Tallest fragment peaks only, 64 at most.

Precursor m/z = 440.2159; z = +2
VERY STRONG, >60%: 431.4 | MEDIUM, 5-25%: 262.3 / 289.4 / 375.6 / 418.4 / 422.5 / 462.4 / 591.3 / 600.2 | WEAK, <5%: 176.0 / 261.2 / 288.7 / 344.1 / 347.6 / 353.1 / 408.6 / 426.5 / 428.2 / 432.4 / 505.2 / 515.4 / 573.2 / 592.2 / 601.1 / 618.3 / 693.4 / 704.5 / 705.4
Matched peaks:
262.3 y2+
462.4 y4+
591.3 y5+
289.4 b2+
418.4 b3+
505.2 b4+
618.3 b5+
705.4 b6+
600.2 b5-H2O+
261.2 a2+
431.4 prec-H2O++
592.2 y5+ isotope
601.1 b5-H2O+ isotope
Interpretation: [Formyl]-M[Oxidation]LESLSR (90%)
PTMs: formylation on the N-terminus and oxidation on M1
Calculated mass: 878.4168 Da
Explained intensity: 83%
Backbone bonds with an ion: 5 of 6
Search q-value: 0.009
Protein's organism: Synechocystis sp.
Order taken from the database: M1-L2

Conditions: Sample species: Synechocystis sp. PCC 6803. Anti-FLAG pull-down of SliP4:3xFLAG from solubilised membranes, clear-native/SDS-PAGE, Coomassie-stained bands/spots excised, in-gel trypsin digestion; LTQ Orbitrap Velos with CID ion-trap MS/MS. Peptides were produced with trypsin as the protease. Mass spectrometer used: LTQ Orbitrap Velos. Low-resolution MS/MS; allow 0.5 m/z on fragment masses.